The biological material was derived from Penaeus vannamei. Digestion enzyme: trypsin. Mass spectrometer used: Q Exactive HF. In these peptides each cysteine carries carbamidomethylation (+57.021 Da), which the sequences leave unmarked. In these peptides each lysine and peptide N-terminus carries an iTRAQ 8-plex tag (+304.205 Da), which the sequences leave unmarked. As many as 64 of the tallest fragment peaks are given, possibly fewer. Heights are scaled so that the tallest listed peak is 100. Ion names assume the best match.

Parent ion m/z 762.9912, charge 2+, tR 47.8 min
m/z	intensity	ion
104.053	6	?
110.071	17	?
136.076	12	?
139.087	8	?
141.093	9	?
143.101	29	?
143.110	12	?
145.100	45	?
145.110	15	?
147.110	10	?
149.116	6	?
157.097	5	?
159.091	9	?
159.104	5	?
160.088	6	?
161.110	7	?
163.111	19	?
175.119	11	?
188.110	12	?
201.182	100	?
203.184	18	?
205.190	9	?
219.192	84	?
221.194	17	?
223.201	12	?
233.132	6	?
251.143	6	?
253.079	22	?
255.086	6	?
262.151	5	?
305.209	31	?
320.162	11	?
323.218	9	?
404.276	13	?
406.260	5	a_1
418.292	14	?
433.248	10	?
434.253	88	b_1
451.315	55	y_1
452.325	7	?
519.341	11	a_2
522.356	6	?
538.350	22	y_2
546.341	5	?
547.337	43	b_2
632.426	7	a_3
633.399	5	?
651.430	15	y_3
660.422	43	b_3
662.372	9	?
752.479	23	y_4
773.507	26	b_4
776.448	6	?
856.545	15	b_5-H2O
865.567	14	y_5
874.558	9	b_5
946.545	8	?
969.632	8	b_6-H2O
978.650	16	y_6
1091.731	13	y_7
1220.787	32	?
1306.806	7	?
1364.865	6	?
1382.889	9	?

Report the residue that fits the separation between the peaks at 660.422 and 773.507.
The gap equals 113.085 and corresponds to leucine or isoleucine (L/I), which has a residue mass of 113.084.

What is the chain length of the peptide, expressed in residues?
It has 8 residues.

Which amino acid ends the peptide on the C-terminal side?
That is lysine (K).

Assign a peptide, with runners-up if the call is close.
EILLTLSK (prob. 99%)

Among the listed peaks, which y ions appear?
y1, y2, y3, y4, y5, y6 and y7.

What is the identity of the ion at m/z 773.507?
Identity of m/z 773.507: b_4 - the first 4 residues (EILL), charge 1+.

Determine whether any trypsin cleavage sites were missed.
Count: 0.